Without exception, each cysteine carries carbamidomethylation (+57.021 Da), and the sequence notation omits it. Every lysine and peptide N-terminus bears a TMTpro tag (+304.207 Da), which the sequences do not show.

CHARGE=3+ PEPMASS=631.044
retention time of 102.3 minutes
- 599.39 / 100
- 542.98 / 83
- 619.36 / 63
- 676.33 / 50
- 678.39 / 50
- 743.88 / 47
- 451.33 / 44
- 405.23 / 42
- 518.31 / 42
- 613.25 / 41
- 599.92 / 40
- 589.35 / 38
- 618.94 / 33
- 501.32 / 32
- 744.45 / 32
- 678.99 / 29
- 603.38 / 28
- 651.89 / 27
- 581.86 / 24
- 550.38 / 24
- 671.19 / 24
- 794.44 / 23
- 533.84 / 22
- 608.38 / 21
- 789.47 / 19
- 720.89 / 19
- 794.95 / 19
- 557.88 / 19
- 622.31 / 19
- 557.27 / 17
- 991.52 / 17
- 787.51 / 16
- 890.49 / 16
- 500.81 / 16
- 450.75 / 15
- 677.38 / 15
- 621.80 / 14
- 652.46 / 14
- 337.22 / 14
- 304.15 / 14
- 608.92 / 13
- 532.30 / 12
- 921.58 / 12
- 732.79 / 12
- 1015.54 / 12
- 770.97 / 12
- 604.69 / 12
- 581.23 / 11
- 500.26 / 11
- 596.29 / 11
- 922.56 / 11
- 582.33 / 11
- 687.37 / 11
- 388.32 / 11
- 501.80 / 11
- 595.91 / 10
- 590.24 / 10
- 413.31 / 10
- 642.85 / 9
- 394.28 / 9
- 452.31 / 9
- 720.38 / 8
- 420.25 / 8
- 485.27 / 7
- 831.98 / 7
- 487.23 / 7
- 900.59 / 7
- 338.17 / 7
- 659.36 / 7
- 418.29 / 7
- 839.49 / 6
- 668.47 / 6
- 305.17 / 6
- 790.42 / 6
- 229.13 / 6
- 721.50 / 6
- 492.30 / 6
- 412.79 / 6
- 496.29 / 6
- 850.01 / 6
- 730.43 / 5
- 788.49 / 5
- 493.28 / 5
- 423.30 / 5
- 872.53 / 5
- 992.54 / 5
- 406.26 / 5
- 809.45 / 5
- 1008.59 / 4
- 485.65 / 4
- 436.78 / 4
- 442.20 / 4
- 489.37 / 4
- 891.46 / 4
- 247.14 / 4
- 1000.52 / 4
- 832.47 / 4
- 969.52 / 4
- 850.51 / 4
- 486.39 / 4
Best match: ALLGAGLTTLSALTER (prob. 99%)
Calculated monoisotopic mass: 1890.1111 Da | Share of listed intensity explained: 43% | From protein: DNA-binding protein (KY5_0216c, A0A291Q163) | Location: 132-147 | Species: Streptomyces formicae
Peak assignments:
304.15: y2
405.23: y3
518.31: y4
589.35: y5
676.33: y6
789.47: y7
890.49: y8
991.52: y9
496.29: y9^2+
489.37: b2
730.43: b5
787.51: b6
900.59: b7
501.32: b8^2+
651.89: b11^2+
687.37: b12^2+
743.88: b13^2+
794.44: b14^2+
500.26: y4-H2O
542.98: b9-H2O^2+
599.39: b10-H2O^2+
678.39: b12-H2O^2+
850.01: b15-H2O^2+
406.26: y3 M+1
590.24: y5 M+1
677.38: y6 M+1
788.49: b6 M+1
790.42: y7 M+1
891.46: y8 M+1
992.54: y9 M+1

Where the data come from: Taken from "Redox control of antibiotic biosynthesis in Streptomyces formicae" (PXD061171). The biological source of the sample is Streptomyces formicae. Sample details: material: whole-cell biomass; medium: SFM agar; time: 5 days growth. Proteins were subjected to digestion with trypsin. Spectra were recorded on Orbitrap Eclipse using CID fragmentation. Expect fragment mass errors of up to 0.5 m/z.